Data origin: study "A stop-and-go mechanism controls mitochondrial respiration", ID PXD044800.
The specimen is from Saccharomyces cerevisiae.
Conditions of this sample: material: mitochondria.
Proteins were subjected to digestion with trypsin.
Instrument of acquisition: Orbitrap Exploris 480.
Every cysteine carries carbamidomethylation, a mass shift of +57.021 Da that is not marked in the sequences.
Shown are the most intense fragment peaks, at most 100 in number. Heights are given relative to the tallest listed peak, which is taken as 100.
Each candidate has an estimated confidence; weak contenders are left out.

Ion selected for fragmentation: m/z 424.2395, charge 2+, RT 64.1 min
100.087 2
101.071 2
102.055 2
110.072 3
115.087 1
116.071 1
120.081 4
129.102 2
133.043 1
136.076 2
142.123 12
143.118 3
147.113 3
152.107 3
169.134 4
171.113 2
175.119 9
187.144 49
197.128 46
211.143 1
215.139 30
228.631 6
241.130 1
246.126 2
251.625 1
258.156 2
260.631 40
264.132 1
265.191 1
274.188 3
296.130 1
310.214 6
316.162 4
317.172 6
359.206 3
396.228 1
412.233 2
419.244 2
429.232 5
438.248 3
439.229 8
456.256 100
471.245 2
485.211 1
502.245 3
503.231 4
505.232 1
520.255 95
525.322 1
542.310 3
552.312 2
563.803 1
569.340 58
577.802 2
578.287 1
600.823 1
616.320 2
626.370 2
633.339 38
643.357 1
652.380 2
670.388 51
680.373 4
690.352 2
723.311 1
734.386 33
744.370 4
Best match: ITLPTM(ox)R
Probability correct: 0.75
Other possibilities: other, probability 0.25
Observed mass: 846.464 Da
Assigned peaks: [(175.12, "y1"), (187.14, "a2"), (197.13, "b2-H2O"), (211.14, "LP internal"), (215.14, "b2"), (228.63, "y4-CH4SO^2+"), (251.63, "y4-H2O^2+"), (258.16, "y2-CH4SO"), (260.63, "y4^2+"), (310.21, "b3-H2O"), (317.17, "y5^2+"), (359.21, "y3-CH4SO"), (456.26, "y4-CH4SO"), (502.25, "y4-H2O"), (503.23, "y4-NH3"), (520.26, "y4"), (569.34, "y5-CH4SO"), (633.34, "y5"), (670.39, "y6-CH4SO"), (734.39, "y6")]